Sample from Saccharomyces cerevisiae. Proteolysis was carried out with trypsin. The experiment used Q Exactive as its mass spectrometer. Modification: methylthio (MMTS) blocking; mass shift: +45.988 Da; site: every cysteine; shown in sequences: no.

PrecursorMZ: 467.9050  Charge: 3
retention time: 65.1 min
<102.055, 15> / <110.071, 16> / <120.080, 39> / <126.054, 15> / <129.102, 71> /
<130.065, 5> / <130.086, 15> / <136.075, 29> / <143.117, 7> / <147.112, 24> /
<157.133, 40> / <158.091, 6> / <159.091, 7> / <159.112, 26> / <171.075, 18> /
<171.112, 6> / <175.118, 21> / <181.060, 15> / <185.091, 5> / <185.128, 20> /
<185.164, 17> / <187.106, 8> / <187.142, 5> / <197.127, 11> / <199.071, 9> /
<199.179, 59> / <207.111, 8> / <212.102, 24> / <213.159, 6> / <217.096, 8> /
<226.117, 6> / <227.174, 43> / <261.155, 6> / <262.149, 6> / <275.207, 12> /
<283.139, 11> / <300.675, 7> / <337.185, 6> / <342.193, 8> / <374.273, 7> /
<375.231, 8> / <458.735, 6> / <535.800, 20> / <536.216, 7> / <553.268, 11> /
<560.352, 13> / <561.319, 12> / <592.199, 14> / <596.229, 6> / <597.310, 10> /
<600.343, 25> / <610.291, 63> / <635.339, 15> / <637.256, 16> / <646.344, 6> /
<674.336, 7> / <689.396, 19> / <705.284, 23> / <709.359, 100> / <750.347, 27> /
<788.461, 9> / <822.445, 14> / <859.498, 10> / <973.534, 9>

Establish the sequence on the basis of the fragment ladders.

Neutral mass 1400.693 Da (precursor m/z 467.9050, 3+).

Beginning at water plus a proton (19.018), read the y ions from the C-terminus:
y1 147.112: +128.094 = K
y2 275.207: +128.095 = K
y3 374.273: +99.066 = V
y4 560.352: +186.079 = W
y5 689.396: +129.044 = E
y6 788.461: +99.065 = V
y7 859.498: +71.037 = A
y8 973.534: +114.036 = N
Last y ion to whole peptide (MH+): 428.17 = unidentified residues

Putting the steps together: <gap 428.17>NAVEWVKK. This is not a full sequence.

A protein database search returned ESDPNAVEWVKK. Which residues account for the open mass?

428.17: ESDP, 428.154 by calculation
Its calculated mass is 1400.694 Da, and the precursor gives 1400.693.

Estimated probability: 99%
Assignments: 129.10 (y1-H2O), 147.11 (y1), 535.80 (y9(2+)), 689.40 (y5), 130.09 (y1-NH3), 102.06 (a1), 560.35 (y4), 275.21 (y2), 859.50 (y7), 788.46 (y6), 973.53 (y8), 199.07 (b2-H2O), 159.09 (imm. W), 374.27 (y3), 596.23 (b6-H2O)